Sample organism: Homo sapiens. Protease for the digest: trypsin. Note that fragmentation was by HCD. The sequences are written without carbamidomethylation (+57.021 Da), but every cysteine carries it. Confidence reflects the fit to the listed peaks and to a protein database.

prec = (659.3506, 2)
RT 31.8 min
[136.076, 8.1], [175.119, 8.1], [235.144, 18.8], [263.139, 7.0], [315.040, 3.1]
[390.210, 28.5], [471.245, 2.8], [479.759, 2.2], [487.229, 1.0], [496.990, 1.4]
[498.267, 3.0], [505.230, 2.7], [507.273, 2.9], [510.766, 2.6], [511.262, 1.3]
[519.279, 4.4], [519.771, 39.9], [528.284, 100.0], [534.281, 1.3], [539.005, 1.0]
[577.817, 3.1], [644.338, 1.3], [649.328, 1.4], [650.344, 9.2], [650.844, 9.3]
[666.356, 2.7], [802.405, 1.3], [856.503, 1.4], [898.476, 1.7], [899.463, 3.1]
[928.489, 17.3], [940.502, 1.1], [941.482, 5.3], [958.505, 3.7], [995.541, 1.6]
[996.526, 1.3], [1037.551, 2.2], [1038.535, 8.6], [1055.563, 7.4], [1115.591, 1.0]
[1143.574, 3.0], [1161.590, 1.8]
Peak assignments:
ion	m/z
y1 +R	175.119
y4 +GAS	390.210
y9	958.505
y9(2+)	479.759
y10 +P	1055.563
y10(2+)	528.284
y11(2+) +V	577.817
b2 +YV	263.139
b8	928.489
b11 +GAS	1143.574
y5-H2O	487.229
y9-H2O	940.502
y9-NH3	941.482
y9-NH3(2+)	471.245
y10-H2O	1037.551
y10-H2O(2+)	519.279
b10-H2O	1038.535
b10-H2O(2+)	519.771
a2	235.144
a11	1115.591
precursor-H2O(2+)	650.344
internal PPSLRD	666.356
imm Y	136.076
precursor-H2O(2+) iso1	650.844
What it could be:
  YVPPSLRDGASR (high)
Mods: none | Precursor mass error: +2.2 ppm | From protein: Eukaryotic translation initiation factor 3 subunit G (EIF3G, O75821) | Position in protein: 213-224 | Organism: Homo sapiens | Measured neutral mass: 1316.687 Da | Order not fixed by the main ion series: P4-D8, G9-S11